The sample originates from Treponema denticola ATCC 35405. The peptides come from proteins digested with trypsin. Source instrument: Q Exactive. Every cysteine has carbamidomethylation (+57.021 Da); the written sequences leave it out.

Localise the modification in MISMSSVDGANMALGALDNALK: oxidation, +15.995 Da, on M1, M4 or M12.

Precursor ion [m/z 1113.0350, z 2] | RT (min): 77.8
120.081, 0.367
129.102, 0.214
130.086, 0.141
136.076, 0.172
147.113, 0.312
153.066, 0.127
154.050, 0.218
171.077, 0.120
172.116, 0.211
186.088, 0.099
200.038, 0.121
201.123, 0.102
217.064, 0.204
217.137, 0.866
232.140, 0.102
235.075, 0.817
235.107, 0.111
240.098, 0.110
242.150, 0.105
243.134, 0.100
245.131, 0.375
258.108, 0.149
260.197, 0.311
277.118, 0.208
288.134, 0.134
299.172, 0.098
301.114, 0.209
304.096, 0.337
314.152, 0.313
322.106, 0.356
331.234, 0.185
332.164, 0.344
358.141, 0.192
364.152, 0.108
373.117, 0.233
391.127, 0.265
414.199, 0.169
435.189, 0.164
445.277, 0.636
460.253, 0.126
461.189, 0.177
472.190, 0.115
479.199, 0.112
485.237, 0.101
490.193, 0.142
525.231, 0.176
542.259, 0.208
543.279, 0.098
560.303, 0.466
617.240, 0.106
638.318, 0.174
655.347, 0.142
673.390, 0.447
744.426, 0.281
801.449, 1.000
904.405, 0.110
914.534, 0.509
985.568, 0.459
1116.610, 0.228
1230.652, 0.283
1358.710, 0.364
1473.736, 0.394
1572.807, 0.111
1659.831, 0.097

Ion evidence (b2 at 245.131 and b3 at 332.164) fits M4, not M1. Agreement with y12 at 1230.652, y14 at 1358.710 and y15 at 1473.736 is found for M4 but not for M12. The position is M4, as in MISM[+15.9949]SSVDGANMALGALDNALK.

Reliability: secure
Fragment annotation: 129.102 -> y1-H2O; 130.086 -> y1-NH3; 147.113 -> y1; 186.088 -> int(AN); 201.123 -> int(IS); 217.064 -> int(SM[+15.9949]-H2O); 217.137 -> a2; 235.075 -> int(SM[+15.9949]); 242.150 -> int(ALG); 245.131 -> b2; 260.197 -> y2; 299.172 -> int(NAL); 301.114 -> int(DNA); 304.096 -> int(SM[+15.9949]S-H2O); 314.152 -> b3-H2O; 322.106 -> int(SM[+15.9949]S); 331.234 -> y3; 332.164 -> b3; 414.199 -> int(ALDN); 435.189 -> int(ISM[+15.9949]S); 445.277 -> y4; 461.189 -> b4-H2O; 479.199 -> b4; 543.279 -> y5-NH3; 560.303 -> y5; 673.390 -> y6; 744.426 -> y7; 801.449 -> y8; 914.534 -> y9; 985.568 -> y10; 1116.610 -> y11; 1230.652 -> y12; 1358.710 -> y14; 1473.736 -> y15; 1572.807 -> y16; 1659.831 -> y17